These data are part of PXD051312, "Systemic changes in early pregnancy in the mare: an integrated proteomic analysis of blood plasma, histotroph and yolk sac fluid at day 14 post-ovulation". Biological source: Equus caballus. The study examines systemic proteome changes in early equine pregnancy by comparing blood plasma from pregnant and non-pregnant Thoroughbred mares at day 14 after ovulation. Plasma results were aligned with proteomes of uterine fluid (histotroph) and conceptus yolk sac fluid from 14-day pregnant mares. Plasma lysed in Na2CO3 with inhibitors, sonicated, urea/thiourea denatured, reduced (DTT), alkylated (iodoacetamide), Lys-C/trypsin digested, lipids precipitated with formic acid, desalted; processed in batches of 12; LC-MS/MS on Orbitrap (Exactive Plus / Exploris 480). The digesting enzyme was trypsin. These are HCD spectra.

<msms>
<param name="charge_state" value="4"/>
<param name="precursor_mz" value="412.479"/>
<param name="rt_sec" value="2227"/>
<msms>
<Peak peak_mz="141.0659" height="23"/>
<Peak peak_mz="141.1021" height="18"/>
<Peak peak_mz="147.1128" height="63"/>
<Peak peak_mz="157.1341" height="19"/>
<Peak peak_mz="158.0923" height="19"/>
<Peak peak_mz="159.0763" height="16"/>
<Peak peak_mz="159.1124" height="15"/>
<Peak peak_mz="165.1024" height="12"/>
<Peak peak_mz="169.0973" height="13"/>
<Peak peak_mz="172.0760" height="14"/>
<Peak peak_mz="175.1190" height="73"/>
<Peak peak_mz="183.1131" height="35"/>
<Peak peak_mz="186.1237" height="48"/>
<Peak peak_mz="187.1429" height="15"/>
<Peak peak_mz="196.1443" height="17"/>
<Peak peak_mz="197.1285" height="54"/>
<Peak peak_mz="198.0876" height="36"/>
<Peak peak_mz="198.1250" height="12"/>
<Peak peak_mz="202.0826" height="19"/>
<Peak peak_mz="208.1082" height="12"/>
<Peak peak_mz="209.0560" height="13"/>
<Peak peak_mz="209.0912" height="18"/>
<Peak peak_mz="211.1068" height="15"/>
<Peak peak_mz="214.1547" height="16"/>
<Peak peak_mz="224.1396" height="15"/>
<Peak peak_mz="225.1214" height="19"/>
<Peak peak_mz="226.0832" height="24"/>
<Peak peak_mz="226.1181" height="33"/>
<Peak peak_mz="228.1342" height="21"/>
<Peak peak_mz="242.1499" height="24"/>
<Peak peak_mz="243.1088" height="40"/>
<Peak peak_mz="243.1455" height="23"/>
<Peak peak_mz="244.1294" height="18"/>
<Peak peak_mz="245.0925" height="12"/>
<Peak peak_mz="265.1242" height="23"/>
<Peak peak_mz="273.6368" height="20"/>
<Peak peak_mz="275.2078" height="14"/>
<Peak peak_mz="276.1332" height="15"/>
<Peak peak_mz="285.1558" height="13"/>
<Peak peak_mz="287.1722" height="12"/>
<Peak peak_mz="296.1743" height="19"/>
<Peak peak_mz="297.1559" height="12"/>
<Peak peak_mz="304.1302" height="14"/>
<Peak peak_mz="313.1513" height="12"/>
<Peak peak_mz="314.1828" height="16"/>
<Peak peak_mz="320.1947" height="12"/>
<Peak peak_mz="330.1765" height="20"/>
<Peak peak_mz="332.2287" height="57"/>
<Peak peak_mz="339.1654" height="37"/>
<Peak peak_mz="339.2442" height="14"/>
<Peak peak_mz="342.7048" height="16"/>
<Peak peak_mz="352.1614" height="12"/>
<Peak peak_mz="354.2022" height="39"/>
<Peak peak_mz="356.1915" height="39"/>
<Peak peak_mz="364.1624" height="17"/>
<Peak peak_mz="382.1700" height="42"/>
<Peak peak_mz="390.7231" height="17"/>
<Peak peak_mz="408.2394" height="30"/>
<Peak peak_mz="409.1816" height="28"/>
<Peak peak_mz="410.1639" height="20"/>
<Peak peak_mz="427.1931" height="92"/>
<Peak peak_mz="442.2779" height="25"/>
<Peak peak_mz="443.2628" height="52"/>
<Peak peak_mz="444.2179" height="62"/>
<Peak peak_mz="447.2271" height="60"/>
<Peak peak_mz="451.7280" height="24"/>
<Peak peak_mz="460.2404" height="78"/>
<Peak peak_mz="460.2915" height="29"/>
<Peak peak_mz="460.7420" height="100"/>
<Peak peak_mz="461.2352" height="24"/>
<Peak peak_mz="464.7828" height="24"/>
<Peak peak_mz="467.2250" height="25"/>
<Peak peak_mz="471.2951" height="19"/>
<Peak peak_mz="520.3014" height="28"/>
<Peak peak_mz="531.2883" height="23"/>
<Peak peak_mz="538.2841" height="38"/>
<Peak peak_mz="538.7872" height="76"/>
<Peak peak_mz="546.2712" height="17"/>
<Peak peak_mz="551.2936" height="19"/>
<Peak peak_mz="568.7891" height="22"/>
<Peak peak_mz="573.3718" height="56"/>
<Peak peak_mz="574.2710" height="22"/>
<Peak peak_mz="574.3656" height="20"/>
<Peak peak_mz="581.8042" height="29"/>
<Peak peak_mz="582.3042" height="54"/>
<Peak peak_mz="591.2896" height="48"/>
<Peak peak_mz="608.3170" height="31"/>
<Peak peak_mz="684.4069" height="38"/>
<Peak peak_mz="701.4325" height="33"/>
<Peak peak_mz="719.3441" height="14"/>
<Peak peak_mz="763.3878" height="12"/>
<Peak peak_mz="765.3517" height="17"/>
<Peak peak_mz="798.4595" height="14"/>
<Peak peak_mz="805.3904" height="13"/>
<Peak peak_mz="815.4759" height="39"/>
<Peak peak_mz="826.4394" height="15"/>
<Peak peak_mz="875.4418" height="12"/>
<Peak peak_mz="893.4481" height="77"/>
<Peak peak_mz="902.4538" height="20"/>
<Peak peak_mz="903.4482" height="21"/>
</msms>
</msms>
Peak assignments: 147.1128 y1; 275.2078 y2; 332.2287 y3; 460.2915 y4; 573.3718 y5; 701.4325 y6; 815.4759 y7; 408.2394 y7^2+; 464.7828 y8^2+; 243.1455 b2; 330.1765 b3; 444.2179 b4; 591.2896 b5; 719.3441 b6; 442.2779 y4-H2O; 443.2628 y4-NH3; 684.4069 y6-NH3; 342.7048 y6-NH3^2+; 520.3014 y9-NH3^2+; 226.1181 b2-NH3; 313.1513 b3-NH3; 427.1931 b4-NH3; 314.1828 internal QGK; 356.1915 internal QLN
Sequence: KNSNFQLNQLQGKK (99%)
Explained intensity: 31%
Backbone bonds with an ion: 12 of 13
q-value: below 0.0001
Precursor neutral mass: 1645.887 Da
Order not shown by the fragments: K1-N2